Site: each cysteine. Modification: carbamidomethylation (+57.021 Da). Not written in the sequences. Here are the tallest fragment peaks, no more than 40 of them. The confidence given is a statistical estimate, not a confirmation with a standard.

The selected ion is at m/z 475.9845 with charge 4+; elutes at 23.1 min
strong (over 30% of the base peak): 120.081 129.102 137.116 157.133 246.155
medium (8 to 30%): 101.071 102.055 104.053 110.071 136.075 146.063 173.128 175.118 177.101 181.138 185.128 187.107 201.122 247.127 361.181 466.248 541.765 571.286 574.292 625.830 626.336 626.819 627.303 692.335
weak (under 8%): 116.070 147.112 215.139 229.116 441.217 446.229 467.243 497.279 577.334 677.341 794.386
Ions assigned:
- y1, 175.118
- y2, 246.155
- y3, 361.181
- y5, 574.292
- y10^2+, 571.286
- y12^2+, 692.335
- y14^2+, 794.386
- b2, 185.128
- a2, 157.133
- Imm-Q, 101.071
- Imm-E, 102.055
- Imm-H, 110.071
- Imm-F, 120.081
Proposed sequence: AIEGFNQSSHQKNVDAR, 99%
Molecular formula: C79H125N27O28; Precursor error: -5.2 ppm; Explained intensity: 53%; Backbone bonds with an ion: 8 of 16; Protein's organism: Homo sapiens; Order taken from the database: A1-I2, G4-F5, N6-Q7, S8-K12, N13-V14

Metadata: Taxonomy: Homo sapiens. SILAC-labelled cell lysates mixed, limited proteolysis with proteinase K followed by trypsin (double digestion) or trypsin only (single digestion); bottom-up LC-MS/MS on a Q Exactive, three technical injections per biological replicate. Proteins were proteolysed with trypsin. Fragmented using HCD.